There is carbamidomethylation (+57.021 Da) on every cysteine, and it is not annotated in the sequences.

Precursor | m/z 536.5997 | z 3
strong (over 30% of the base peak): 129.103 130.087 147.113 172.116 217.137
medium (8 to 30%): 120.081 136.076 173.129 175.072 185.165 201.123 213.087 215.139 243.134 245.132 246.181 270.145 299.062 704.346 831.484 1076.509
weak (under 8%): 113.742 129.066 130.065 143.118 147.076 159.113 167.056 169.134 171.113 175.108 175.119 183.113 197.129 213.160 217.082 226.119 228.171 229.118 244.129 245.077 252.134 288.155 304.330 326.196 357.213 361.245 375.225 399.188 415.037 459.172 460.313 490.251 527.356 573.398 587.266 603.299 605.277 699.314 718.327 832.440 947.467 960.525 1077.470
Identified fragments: y1 at 147.113, y2 at 246.181, y3 at 375.225, y4 at 490.251, y5 at 605.277, y6 at 704.346, y7 at 832.440, y8 at 947.467, y9 at 1076.509, b2 at 245.132, y1-H2O at 129.103, y1-NH3 at 130.087, y2-H2O at 228.171, y3-H2O at 357.213, y5-H2O at 587.266, a2 at 217.137, internal LSS-H2O at 270.145, internal LSS at 288.155, internal VDDE at 459.172
Peptide: MLSSLEDKVDDEVK
Confidence: confident
Mods: none
Elemental formula: C67H114N16O27S
Calculated mass: 1606.7760 Da
Precursor error: +0.8 ppm
Cleavages seen: 10 of 13
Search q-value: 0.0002
Neutral mass: 1606.777 Da
Residues the ladder does not order: M1-L2, S3-L5
Probably co-isolated: IEEEIVTLK, charge 2, m/z 537.31; its peaks: b2 at 243.134, y3 at 361.245, y4 at 460.313, y5 at 573.398, y7 at 831.484, y8 at 960.525

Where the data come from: For digestion, trypsin was used. The experiment used Q Exactive as its mass spectrometer.